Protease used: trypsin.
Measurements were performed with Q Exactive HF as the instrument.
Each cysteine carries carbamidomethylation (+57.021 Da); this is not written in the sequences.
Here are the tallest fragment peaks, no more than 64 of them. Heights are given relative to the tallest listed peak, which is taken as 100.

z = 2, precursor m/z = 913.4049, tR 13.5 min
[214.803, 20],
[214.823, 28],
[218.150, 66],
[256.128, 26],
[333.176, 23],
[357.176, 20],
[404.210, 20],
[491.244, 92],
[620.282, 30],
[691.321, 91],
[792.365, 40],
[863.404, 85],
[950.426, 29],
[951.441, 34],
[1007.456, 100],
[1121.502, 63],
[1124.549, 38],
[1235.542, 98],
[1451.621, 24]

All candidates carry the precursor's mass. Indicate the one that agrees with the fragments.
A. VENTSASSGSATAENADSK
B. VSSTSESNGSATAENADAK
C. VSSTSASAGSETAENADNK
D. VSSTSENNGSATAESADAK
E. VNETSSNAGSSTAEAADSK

Choice D (VSSTSENNGSATAESADAK).

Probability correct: 99%
Peak identities:
* 218.150 = y2
* 256.128 = b3-H2O
* 333.176 = y3
* 357.176 = b4-H2O
* 404.210 = y4
* 491.244 = y5
* 620.282 = y6
* 691.321 = y7
* 792.365 = y8
* 863.404 = y9
* 950.426 = y10
* 1007.456 = y11
* 1121.502 = y12
* 1235.542 = y13
* 1451.621 = y15